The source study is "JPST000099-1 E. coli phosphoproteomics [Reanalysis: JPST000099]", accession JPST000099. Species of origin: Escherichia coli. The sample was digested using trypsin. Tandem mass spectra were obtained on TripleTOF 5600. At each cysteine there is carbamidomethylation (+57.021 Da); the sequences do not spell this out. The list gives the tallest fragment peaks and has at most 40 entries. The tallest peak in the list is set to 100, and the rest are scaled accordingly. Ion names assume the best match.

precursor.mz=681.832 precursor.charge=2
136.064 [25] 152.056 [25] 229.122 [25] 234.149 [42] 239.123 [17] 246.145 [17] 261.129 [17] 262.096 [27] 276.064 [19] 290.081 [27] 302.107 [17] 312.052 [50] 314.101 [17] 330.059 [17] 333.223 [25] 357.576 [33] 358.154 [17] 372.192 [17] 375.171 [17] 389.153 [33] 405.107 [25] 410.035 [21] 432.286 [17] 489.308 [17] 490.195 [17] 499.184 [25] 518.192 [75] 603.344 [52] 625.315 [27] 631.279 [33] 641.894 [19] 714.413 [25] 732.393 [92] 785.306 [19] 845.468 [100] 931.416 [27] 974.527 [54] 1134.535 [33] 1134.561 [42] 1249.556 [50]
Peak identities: {"b2": 229.122, "y2": 234.149, "internal-CE": 290.081, "b3": 389.153, "internal-DCE": 405.107, "y4": 432.286, "y5": 489.308, "b4": 518.192, "y6": 603.344, "b5": 631.279, "y7": 732.393, "y8": 845.468, "y9": 974.527, "y10": 1134.535, "y11": 1249.556}
Best match: IDCEIENGVVSK, confident
Calculated mass: 1361.6497 Da; Explained intensity: 54%; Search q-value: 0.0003; From protein: Hydrogenase-2 large chain (hybC, P0ACE1); Taxon: Escherichia coli; Precursor neutral mass: 1361.649 Da; Stretches of unproven order: S11-K12